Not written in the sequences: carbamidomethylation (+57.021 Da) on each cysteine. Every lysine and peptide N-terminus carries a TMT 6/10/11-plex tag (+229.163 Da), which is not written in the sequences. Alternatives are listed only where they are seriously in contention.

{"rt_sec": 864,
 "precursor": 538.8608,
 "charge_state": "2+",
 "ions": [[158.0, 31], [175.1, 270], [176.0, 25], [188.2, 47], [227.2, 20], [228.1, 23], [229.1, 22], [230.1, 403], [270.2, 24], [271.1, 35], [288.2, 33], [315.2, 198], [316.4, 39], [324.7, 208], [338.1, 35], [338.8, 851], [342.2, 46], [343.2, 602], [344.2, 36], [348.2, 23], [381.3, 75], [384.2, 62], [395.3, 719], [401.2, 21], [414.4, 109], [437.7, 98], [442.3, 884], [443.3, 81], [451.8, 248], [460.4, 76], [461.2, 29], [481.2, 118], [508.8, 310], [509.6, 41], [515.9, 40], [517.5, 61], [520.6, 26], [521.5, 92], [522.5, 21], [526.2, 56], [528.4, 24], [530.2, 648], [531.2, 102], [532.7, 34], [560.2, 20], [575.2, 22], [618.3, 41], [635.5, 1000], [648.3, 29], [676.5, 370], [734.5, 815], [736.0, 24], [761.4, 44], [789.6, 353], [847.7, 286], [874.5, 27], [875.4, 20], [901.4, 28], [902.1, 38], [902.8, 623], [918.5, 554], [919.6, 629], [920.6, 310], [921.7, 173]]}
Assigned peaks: 175.1 (y(1)+), 288.2 (y(2)+), 401.2 (y(3)+), 635.5 (y(5)+), 734.5 (y(6)+), 343.2 (b(1)+), 442.3 (b(2)+), 676.5 (b(4)+), 338.8 (b(4)++), 789.6 (b(5)+), 395.3 (b(5)++), 902.8 (b(6)+), 451.8 (b(6)++), 384.2 (y(3)-NH3+), 521.5 (b(3)-H2O+), 315.2 (a(1)+), 414.4 (a(2)+), 530.2 (precursor-H2O++), 443.3 (b(2)+ M+1), 522.5 (b(3)-H2O+ M+1)
Best candidate: IVPHLLR (0.90)
Modifications: only the fixed ones; Precursor mass error: +0.1 ppm; Explained intensity: 65%; Bond coverage: 5 of 6; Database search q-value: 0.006; Protein: Proteasome adapter and scaffold protein ECM29 (ECPAS, Q5VYK3); Residues: 337-343; Precursor neutral mass: 1075.707 Da

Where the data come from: Sample source (organism): Homo sapiens. Recorded for this sample: material: cell line lysate. Digestion: trypsin. Fragment spectra were generated by CID and measured on Orbitrap Fusion. Fragment tolerance: 0.5 m/z.